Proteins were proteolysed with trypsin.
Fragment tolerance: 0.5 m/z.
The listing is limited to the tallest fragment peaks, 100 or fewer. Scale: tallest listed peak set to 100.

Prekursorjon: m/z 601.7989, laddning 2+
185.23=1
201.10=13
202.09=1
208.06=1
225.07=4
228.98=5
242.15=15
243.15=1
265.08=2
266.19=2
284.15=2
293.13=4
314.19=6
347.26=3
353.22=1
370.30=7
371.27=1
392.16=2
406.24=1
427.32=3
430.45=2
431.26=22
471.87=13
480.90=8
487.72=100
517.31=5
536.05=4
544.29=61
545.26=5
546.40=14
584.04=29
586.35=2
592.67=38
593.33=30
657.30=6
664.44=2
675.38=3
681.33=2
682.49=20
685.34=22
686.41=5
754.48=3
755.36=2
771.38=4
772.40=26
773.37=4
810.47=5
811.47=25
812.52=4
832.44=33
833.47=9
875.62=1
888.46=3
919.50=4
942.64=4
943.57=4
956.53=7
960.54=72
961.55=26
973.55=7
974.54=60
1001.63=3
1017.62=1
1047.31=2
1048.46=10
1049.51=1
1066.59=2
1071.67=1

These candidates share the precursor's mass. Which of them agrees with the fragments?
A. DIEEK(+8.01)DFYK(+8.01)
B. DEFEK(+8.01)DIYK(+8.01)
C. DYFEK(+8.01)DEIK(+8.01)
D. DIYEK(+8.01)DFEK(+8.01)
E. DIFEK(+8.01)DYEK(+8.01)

Final answer: D, DIYEK(+8.01)DFEK(+8.01). Count of matched b and y ions: 5 for A, 10 for B, 2 for C, 15 for D and 7 for E.

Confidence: secure
Fragment assignments: y7++ (487.72), y8++ (544.29), y7+ (974.54), parent-H2O++ (592.67), b6+ (772.40), y6+ (811.47), y3+ (431.26), y5+ (682.49), y4+ (546.40), a2+ (201.10), b8+ (1048.46), y7-H2O+ (956.53), b5+ (657.30), b6+ iso1 (773.37), b7+ (919.50), y6+ iso1 (812.52), b6-H2O+ (754.48), b3+ (392.16), y5-H2O+ (664.44), b8+ iso1 (1049.51)